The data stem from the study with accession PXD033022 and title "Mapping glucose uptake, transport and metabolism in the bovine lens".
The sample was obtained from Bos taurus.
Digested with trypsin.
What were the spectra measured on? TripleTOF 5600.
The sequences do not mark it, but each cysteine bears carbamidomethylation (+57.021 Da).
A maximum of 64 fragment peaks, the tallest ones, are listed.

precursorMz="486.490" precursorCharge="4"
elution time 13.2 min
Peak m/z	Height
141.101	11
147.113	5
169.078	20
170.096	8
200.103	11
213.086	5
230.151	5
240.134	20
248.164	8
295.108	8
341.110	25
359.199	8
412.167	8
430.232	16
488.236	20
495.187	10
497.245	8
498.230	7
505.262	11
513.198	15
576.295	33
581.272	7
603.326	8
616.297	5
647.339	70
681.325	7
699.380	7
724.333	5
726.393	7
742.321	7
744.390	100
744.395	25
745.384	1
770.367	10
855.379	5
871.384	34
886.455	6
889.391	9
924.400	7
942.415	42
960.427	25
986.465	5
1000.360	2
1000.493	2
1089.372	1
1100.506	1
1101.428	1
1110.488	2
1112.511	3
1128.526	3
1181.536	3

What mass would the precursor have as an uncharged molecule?
1941.931 Da. Working: subtract the proton mass 1.00728 from the m/z, then multiply by 4.

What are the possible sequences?
EGGDATKTEAPAAPAAQETK (confidence 99%)

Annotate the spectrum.
744.390  y7
647.339  y6
942.415  b10-H2O
871.384  b9-H2O
576.295  y5
341.110  b4-H2O
960.427  b10
488.236  y4-NH3
240.134  int APA
430.232  int KTEA
513.198  b6-H2O
505.262  y4
200.103  int AQ
889.391  b9
248.164  y2
886.455  y9
147.113  y1
230.151  y2-H2O
1181.536  b13-H2O
1128.526  b12